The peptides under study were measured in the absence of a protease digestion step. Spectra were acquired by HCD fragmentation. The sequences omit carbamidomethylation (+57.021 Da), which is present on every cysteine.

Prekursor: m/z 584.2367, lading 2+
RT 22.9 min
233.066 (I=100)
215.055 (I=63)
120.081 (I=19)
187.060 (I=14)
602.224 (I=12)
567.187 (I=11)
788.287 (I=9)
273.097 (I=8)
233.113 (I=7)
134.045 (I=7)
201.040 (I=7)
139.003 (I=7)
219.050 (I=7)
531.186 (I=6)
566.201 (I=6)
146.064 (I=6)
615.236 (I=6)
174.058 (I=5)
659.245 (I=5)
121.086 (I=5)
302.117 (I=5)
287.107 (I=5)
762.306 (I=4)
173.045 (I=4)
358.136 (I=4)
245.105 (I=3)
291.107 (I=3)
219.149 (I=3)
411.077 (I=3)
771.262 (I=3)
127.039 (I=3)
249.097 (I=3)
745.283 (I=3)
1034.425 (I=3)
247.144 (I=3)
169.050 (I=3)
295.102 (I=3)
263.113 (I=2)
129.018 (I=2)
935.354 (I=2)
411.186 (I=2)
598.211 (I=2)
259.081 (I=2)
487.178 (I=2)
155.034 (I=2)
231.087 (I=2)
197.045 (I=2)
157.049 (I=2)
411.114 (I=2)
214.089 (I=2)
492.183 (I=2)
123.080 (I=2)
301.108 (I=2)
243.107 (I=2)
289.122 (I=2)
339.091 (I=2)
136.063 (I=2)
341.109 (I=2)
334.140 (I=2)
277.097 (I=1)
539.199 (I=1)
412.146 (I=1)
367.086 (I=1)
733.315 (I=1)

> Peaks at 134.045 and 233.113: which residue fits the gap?
The gap comes to 99.068. The residue that fits is valine (V), residue mass 99.068.

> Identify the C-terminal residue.
Aspartate, symbol D.

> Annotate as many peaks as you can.
134.05 (y1); 233.11 (y2); 174.06 (b1); 302.12 (b2); 531.19 (b4); 602.22 (b5); 659.25 (b6); 788.29 (b7); 935.35 (b8); 1034.43 (b9); 771.26 (b7-NH3); 146.06 (a1); 334.14 (internal GEF); 358.14 (internal QND); 120.08 (F immonium); 121.09 (F immonium isotope)

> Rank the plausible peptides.
(ac)-MQNDAGEFVD (prob. 0.99)

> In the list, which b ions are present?
b1, b2, b4, b5, b6, b7, b8 and b9.

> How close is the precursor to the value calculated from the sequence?
The m/z calculates to 584.2348, so the error is +3.3 ppm.

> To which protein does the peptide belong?
Small ribosomal subunit protein eS21 (RPS21, P63220), residues 1 to 10.